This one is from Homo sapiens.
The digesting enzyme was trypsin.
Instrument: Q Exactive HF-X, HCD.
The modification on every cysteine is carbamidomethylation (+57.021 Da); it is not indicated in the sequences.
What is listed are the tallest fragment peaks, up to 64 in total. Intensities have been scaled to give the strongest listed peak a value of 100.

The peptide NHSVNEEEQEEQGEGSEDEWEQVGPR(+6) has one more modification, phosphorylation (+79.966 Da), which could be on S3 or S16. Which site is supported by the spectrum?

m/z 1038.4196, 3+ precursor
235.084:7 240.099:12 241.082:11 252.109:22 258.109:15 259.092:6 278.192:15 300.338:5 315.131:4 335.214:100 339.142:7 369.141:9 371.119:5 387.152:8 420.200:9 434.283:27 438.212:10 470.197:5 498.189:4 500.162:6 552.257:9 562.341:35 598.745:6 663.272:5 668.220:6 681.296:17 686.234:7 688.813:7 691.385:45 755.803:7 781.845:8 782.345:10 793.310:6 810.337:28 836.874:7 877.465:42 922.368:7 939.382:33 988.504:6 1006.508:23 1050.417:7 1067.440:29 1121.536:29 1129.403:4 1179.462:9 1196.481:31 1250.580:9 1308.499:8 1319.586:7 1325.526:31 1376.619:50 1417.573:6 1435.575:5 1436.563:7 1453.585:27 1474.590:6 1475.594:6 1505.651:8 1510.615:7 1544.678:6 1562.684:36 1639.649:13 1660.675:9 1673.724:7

The modification resides on S16; written in full, NHSVNEEEQEEQGEGS(ph)EDEWEQVGPR(+6). b8 at 939.382, b10 at 1196.481 and b11 at 1325.526: consistent with S16, not with S3.

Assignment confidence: very high, 99%
Identified fragments:
mz,ion
278.19,y2
335.21,y3
434.28,y4
562.34,y5
691.39,y6
877.47,y7
1006.51,y8
1121.54,y9
1250.58,y10
1417.57,y11
1474.59,y12
1660.68,y14
252.11,b2
339.14,b3
438.21,b4
552.26,b5
681.30,b6
810.34,b7
939.38,b8
470.20,b8 2+
1067.44,b9
1196.48,b10
598.75,b10 2+
1325.53,b11
663.27,b11 2+
1453.59,b12
1510.62,b13
755.80,b13 2+
1639.65,b14
988.50,y8-H2O
1376.62,y12-H3PO4
688.81,y12-H3PO4 2+
1505.65,y13-H3PO4
1562.68,y14-H3PO4
781.85,y14-H3PO4 2+
235.08,b2-NH3
420.20,b4-H2O
793.31,b7-NH3
1050.42,b9-NH3
1179.46,b10-NH3
1308.50,b11-NH3
1435.58,b12-H2O
1436.56,b12-NH3
782.35,a7
240.10,internal EQ-H2O
241.08,internal EE-H2O
258.11,internal EQ
259.09,internal EE
315.13,internal EQG
369.14,internal EEQ-H2O
387.15,internal EEQ
1475.59,y12 13C